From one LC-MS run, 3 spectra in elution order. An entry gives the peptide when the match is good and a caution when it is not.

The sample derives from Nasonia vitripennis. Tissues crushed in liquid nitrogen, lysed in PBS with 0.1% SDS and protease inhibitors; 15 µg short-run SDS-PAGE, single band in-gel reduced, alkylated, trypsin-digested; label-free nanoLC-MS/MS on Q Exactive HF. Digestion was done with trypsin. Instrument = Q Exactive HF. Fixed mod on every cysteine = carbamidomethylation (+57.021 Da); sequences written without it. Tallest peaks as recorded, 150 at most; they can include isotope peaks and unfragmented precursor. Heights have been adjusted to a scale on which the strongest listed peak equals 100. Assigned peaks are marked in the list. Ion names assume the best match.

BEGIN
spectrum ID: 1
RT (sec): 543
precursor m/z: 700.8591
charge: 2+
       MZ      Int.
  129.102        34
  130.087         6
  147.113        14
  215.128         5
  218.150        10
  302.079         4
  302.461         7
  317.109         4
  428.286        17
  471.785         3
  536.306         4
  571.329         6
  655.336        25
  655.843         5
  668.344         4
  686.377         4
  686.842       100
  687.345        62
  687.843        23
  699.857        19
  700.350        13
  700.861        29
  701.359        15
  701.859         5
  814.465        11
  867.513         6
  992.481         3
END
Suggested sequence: no reliable match

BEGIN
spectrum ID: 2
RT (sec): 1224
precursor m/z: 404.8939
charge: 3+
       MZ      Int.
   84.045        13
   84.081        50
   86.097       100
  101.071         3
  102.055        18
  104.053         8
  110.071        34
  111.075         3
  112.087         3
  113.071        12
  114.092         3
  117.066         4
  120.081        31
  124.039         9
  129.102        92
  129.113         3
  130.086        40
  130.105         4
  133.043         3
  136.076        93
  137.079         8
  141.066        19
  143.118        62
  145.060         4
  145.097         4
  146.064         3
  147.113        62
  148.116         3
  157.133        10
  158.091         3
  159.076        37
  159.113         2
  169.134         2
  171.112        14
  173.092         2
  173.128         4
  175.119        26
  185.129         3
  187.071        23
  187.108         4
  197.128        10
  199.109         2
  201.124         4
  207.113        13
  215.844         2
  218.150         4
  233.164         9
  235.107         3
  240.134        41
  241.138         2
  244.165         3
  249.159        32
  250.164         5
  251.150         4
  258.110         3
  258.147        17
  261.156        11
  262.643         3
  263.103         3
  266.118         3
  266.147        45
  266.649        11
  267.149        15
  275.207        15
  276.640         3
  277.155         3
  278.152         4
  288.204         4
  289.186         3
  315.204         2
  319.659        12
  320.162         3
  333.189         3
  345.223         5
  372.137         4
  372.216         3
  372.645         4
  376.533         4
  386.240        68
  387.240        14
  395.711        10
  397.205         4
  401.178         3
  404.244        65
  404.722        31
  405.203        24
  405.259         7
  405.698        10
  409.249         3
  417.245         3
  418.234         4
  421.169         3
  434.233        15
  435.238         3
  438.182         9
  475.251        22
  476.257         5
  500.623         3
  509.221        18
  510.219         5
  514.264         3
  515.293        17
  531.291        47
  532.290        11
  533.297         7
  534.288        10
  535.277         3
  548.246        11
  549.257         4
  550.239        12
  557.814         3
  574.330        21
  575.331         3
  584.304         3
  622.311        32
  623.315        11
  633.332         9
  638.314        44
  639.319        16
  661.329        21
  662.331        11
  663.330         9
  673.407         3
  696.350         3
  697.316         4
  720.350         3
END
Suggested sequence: no peptide assigned

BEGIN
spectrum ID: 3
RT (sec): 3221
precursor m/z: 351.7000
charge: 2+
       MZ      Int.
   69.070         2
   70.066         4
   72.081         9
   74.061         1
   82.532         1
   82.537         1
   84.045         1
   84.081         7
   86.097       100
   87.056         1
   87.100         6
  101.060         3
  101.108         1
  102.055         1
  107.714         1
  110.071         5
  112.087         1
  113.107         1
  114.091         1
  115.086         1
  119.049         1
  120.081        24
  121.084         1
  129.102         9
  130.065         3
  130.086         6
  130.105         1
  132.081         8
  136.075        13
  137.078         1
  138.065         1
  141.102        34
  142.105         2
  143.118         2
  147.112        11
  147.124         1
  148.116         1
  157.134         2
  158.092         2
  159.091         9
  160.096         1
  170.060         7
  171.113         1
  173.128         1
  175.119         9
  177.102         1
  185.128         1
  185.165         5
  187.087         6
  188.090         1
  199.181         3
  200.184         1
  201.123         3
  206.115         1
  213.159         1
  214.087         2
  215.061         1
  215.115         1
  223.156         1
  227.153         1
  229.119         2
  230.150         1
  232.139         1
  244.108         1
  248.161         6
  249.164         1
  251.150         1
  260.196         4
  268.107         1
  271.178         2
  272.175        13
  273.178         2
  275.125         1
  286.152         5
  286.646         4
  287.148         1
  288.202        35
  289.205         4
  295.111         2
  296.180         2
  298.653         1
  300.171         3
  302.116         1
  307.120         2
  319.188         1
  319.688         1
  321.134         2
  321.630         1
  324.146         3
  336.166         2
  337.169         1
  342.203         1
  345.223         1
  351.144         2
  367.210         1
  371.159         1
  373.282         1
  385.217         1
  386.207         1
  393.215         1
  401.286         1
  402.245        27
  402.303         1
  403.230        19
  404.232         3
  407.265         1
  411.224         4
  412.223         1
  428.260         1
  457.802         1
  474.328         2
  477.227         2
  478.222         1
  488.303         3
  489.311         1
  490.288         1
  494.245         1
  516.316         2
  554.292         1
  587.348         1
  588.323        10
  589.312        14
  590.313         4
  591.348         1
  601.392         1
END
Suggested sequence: not identified